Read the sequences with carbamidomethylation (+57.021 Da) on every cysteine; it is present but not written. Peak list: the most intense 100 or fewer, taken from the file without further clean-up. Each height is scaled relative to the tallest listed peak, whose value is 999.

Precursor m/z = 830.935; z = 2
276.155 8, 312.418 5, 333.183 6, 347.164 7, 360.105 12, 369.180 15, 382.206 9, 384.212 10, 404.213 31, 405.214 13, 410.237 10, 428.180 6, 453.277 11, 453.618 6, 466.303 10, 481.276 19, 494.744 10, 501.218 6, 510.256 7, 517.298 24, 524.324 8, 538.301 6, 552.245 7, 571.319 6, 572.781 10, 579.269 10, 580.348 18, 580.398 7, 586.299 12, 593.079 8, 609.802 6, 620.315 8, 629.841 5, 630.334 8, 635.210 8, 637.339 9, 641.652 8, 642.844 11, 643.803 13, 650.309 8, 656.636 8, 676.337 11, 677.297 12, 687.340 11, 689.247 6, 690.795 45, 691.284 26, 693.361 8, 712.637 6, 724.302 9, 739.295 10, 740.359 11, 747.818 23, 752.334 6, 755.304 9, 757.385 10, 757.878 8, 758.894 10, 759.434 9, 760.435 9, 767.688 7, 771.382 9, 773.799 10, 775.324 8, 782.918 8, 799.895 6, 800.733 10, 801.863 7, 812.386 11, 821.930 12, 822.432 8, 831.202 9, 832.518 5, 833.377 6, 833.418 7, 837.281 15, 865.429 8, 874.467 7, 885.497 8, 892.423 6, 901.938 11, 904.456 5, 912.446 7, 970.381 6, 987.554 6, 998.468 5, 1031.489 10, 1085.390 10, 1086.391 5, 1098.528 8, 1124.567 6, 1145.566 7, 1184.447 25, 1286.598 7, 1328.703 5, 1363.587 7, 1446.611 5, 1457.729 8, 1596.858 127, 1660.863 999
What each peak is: 333.183 [y3], 404.213 [y4], 517.298 [y5], 759.434 [y7], 874.467 [y8], 1145.566 [y10], 1031.489 [b9], 572.781 [b10^2], 1328.703 [b12], 1457.729 [b13], 757.878 [b14^2], 687.340 [y12-H2O^2], 620.315 [b11-H2O^2], 821.930 [p-H2O^2], 1660.863 [p], 405.214 [y4 M+1], 760.435 [y7 M+1], 822.432 [p-H2O^2 M+1]
Proposed sequence: GIVVM(+15.99)RDDEIIAEGK
How sure: tentative, 60%

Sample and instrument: The biological source of the sample is Caulobacter vibrioides NA1000. Experimental condition: strain: NA1000; material: whole cells. enzyme=trypsin. Mass spectrometer used: timsTOF Pro.